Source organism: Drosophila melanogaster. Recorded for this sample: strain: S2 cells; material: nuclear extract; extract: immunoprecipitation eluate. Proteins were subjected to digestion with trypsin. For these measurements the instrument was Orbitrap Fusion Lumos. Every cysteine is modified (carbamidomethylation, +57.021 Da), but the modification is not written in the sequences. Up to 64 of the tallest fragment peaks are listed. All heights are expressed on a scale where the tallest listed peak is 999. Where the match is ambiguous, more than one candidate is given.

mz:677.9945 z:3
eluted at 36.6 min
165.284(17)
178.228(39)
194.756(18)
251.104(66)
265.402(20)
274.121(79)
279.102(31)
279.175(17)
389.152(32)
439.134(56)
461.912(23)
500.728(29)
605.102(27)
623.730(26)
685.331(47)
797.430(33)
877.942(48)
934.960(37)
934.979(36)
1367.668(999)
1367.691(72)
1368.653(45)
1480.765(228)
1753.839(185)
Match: YDCLIPTLEHQKEEEK
Assignment confidence: 90%
Formula: C88H138N22O31S
Theoretical neutral mass: 2030.9619 Da
Precursor mass error: -0.1 ppm
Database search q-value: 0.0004
Order taken from the database: P6-K16
Fragment annotation: 251.10 (a2+), 279.10 (b2+), 389.15 (int(DCL)), 439.13 (b3+), 797.43 (y13++), 934.96 (y15++), 1367.69 (y11+), 1480.77 (y12+)